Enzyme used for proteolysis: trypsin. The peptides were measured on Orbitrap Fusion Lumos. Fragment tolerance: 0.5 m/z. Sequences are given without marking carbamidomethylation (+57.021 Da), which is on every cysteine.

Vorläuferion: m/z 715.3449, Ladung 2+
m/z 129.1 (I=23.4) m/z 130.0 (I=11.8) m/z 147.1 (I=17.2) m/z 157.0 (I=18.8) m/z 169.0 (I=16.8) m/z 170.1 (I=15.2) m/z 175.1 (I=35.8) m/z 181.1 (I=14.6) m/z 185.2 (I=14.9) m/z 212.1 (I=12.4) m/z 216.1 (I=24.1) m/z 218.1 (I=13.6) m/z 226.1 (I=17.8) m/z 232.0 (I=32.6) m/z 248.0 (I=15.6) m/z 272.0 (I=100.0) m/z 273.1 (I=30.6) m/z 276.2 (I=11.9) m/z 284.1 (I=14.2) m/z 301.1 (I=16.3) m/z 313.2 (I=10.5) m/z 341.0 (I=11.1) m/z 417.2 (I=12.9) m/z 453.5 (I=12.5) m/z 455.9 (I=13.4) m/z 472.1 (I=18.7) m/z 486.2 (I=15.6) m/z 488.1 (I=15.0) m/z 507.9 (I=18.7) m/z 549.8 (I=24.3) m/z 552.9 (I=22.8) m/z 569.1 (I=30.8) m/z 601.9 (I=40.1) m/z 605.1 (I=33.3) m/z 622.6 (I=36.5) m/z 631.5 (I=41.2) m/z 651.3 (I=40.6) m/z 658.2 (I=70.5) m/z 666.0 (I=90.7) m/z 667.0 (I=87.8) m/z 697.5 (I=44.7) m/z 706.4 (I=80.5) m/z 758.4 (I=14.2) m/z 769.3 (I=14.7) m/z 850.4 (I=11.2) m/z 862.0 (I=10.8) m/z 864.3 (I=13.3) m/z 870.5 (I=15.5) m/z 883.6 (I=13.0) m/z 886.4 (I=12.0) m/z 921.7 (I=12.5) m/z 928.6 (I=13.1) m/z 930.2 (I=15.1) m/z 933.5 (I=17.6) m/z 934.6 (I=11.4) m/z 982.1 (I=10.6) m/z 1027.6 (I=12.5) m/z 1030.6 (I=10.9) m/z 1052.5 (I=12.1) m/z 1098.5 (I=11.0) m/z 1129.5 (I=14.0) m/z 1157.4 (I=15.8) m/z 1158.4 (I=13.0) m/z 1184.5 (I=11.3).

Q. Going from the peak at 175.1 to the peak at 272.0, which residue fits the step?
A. The residue mass of proline (P) is 97.1, which matches the gap of 96.9.

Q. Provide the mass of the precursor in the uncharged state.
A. Neutral mass: 1428.675 Da; formula: (m/z − 1.00728) × 2.

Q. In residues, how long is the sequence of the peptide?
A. 12 residues long.

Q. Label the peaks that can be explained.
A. y1 +R 175.1, y2 +P 272.0, y9 1157.4, y11^2 +SG 651.3, b2 +KS 216.1, b8 883.6, y1-18 157.0, b5-17 486.2, precursor-18^2 706.4

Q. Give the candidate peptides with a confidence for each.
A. KSGETDHQQFPR, 0.98

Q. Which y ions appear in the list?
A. y1, y2, y9 and y11.

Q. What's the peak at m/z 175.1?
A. m/z 175.1 corresponds to y1, i.e. the last residue (R), charge 1+.

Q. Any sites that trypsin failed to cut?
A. Yes; the enzyme missed 1, after K1.